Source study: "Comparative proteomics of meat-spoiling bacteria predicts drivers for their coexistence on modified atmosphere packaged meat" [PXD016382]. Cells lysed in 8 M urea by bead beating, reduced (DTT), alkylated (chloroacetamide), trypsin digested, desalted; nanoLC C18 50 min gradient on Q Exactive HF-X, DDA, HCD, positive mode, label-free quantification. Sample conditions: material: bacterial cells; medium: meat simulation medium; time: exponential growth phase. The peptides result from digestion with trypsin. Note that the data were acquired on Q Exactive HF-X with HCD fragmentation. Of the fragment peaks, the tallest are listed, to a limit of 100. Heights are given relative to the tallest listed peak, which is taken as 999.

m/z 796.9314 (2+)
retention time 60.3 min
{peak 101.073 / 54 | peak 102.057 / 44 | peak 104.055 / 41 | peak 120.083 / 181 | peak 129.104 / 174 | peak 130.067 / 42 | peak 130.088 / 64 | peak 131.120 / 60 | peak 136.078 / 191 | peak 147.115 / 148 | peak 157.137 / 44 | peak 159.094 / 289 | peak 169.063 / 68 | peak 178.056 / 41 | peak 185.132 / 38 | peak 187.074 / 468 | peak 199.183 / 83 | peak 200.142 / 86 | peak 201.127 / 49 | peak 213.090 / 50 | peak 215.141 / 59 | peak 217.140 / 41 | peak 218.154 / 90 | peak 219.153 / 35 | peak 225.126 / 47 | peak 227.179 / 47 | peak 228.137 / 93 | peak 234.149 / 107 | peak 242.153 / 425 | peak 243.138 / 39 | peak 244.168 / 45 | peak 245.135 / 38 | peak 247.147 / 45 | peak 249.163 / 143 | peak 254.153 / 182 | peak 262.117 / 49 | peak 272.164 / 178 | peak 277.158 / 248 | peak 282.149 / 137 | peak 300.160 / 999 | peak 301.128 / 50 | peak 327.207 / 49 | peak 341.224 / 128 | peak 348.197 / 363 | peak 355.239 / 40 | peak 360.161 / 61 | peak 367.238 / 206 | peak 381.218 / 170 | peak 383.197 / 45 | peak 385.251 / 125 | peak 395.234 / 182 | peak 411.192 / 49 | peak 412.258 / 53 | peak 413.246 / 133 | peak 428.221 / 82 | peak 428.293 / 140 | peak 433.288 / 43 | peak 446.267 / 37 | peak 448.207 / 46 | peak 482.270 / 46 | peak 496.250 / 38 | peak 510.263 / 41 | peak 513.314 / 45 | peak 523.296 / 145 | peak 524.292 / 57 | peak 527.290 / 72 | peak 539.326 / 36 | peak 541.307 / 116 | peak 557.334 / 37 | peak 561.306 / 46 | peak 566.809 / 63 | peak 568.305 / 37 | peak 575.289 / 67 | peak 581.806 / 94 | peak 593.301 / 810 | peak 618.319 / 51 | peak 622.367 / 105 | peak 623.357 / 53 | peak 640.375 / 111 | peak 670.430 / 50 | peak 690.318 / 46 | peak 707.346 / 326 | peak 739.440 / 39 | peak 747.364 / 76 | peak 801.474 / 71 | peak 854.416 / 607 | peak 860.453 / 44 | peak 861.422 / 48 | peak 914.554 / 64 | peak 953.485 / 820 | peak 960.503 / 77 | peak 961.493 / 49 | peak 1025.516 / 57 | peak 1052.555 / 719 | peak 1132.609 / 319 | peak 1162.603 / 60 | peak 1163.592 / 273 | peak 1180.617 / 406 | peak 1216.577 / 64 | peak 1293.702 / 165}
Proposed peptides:
#1 EGIIQVVFNPDFSK	confident, 99%
Modified residues: none
Matched intensity: 69%
Bond coverage: 12 of 13
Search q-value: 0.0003
Precursor neutral mass: 1591.848 Da
Assignments: 101.073 -> imm Q; 102.057 -> a1; 120.083 -> imm F; 129.104 -> y1-H2O; 130.088 -> y1-NH3; 147.115 -> y1; 169.063 -> b2-H2O; 187.074 -> b2; 199.183 -> internal II-CO; 200.142 -> internal QV-CO; 213.090 -> internal PD; 219.153 -> internal VF-CO; 227.179 -> internal II; 228.137 -> internal QV; 234.149 -> y2; 242.153 -> internal IQ; 247.147 -> internal VF; 272.164 -> a3; 282.149 -> b3-H2O; 300.160 -> b3; 327.207 -> internal QVV; 341.224 -> internal IQV; 355.239 -> internal IIQ; 360.161 -> internal PDF; 381.218 -> y3; 385.251 -> a4; 395.234 -> b4-H2O; 412.258 -> internal GIIQ; 413.246 -> b4; 496.250 -> y4; 513.314 -> a5; 523.296 -> b5-H2O; 541.307 -> b5; 575.289 -> y5-H2O; 581.806 -> y10-H2O 2+; 593.301 -> y5; 622.367 -> b6-H2O; 640.375 -> b6; 690.318 -> y6-NH3; 707.346 -> y6; 739.440 -> b7; 854.416 -> y7; 953.485 -> y8; 1052.555 -> y9; 1162.603 -> y10-H2O; 1163.592 -> y10-NH3; 1180.617 -> y10; 1293.702 -> y11